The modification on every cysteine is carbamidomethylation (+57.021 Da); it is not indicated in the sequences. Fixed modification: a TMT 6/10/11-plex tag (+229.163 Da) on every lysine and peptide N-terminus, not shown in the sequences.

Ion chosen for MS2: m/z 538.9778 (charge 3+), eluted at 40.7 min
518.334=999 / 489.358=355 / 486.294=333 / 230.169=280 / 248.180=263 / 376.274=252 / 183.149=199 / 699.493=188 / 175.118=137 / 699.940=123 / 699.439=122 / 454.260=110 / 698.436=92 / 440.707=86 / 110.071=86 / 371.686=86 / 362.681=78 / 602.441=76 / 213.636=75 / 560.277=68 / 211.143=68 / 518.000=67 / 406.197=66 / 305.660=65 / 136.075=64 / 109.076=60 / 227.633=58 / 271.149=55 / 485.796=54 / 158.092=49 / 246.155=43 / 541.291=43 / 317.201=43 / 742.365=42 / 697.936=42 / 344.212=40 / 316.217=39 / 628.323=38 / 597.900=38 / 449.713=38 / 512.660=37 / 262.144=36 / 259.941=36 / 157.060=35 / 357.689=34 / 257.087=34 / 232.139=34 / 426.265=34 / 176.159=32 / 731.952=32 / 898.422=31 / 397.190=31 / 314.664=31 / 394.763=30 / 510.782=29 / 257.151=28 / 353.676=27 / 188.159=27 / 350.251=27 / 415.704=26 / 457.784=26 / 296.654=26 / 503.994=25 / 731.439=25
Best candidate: SHSSNSSPIIK (confidence 0.99)
Elemental formula: C64[13C]8H121N17[15N]2O22
Theoretical neutral mass: 1613.9143 Da
Precursor mass error: -1.7 ppm
Matched intensity: 37%
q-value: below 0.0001
Source protein: Telomere-associated protein RIF1 (Rif1, Q6PR54)
Protein positions: 2176-2186
Stretches of unproven order: none
Fragment annotation: 110.071 (immonium H), 227.633 (b2++), 230.169 (tag ion), 262.144 (b3-H2O++), 271.149 (b3++), 305.660 (b4-H2O++), 314.664 (b4++), 317.201 (b1), 350.251 (y4++), 362.681 (b5-H2O++), 371.686 (b5++), 376.274 (y1), 406.197 (b6-H2O++), 426.265 (a2), 449.713 (b7-H2O++), 454.260 (b2), 489.358 (y2), 541.291 (b3), 602.441 (y3), 628.323 (b4), 699.493 (y4), 742.365 (b5), 898.422 (b7-H2O)

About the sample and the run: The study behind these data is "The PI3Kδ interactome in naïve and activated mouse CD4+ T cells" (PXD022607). Taxonomy: Mus musculus. Sample conditions: material: CD4+ T cell blasts; extract: streptavidin affinity purification; mixed: p110δ-AviTag vs control pull-down, unstimulated vs TCR-stimulated. The protein sample was treated with trypsin for digestion. The measurements used Q Exactive Plus as the mass spectrometer and HCD for fragmentation.